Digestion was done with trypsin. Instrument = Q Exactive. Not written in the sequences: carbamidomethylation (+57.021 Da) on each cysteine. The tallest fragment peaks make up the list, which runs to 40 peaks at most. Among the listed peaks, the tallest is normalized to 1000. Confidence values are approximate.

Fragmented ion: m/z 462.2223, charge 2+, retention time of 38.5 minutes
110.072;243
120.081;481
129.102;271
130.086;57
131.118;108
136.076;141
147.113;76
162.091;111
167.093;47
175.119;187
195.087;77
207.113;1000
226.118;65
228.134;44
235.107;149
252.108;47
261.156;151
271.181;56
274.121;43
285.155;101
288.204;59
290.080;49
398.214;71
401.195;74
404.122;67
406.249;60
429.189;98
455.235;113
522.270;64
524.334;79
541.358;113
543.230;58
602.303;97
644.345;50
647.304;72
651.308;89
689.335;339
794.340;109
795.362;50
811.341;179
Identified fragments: 147.11 [y1 +K], 261.16 [y2 +N], 398.21 [y3 +H], 455.24 [y4 +G], 602.30 [y5 +F], 689.34 [y6 +S], 235.11 [b2 +SF], 129.10 [y1-H2O], 130.09 [y1-NH3], 207.11 [a2], 167.09 [internal GH-CO], 195.09 [internal GH], 252.11 [internal HN], 429.19 [internal SFGH], 110.07 [imm H], 120.08 [imm F]
Shortlist:
* SFSFGHNK, probability 0.99
PTMs: none | Elemental formula: C42H58N12O12 | Calculated monoisotopic mass: 922.4297 Da | Precursor error: +0.4 ppm | Intensity explained: 62% | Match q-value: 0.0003 | Observed mass: 922.430 Da | Order not shown by the fragments: S1-F2